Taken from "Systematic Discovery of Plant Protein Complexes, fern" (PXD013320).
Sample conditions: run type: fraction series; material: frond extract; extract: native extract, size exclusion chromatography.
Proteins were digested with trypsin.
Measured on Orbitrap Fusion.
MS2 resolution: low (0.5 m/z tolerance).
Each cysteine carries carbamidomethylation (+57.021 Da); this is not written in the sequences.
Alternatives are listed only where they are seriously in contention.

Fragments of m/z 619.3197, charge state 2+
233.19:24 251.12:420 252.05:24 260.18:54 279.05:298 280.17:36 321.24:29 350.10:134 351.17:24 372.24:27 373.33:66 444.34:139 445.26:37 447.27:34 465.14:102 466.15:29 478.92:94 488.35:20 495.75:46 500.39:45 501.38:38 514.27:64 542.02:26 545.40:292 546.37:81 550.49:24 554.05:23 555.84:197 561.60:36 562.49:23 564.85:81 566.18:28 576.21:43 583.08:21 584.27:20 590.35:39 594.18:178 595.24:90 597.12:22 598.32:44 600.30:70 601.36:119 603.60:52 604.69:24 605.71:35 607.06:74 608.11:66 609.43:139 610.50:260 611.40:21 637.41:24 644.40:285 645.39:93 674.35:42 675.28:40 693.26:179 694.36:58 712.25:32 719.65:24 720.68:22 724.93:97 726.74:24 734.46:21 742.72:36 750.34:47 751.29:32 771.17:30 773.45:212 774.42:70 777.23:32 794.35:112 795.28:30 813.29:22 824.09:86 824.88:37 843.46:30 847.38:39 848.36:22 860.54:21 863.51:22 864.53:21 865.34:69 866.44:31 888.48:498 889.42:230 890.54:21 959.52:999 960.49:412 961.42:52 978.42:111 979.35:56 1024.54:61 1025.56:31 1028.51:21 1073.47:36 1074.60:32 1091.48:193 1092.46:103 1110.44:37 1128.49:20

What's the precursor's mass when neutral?
Evaluating 2 × (m/z − 1.00728) gives 1236.625 Da.

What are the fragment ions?
| m/z | ion |
|---|---|
| 251.12 | a2+ |
| 260.18 | y2+ |
| 279.05 | b2+ |
| 350.10 | b3+ |
| 351.17 | b3+ iso1 |
| 373.33 | y3+ |
| 444.34 | y4+ |
| 445.26 | y4+ iso1 |
| 465.14 | b4+ |
| 466.15 | b4+ iso1 |
| 545.40 | y5+ |
| 546.37 | y5+ iso1 |
| 576.21 | b5-H2O+ |
| 594.18 | b5+ |
| 595.24 | b5+ iso1 |
| 610.50 | prec-H2O++ |
| 644.40 | y6+ |
| 645.39 | y6+ iso1 |
| 693.26 | b6+ |
| 694.36 | b6+ iso1 |
| 773.45 | y7+ |
| 774.42 | y7+ iso1 |
| 794.35 | b7+ |
| 795.28 | b7+ iso1 |
| 847.38 | b8-H2O+ |
| 848.36 | b8-H2O+ iso1 |
| 865.34 | b8+ |
| 866.44 | b8+ iso1 |
| 888.48 | y8+ |
| 889.42 | y8+ iso1 |
| 959.52 | y9+ |
| 960.49 | y9+ iso1 |
| 978.42 | b9+ |
| 979.35 | b9+ iso1 |
| 1073.47 | b10-H2O+ |
| 1091.48 | b10+ |
| 1092.46 | b10+ iso1 |

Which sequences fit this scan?
DYADEVTALIK
ID confidence: very high, 99%

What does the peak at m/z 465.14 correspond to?
The identity of the m/z 465.14 peak is b4+: the first 4 residues (DYAD), charge 1+.

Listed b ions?
b2, b3, b4, b5, b6, b7, b8, b9 and b10.

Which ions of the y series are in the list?
y2, y3, y4, y5, y6, y7, y8 and y9.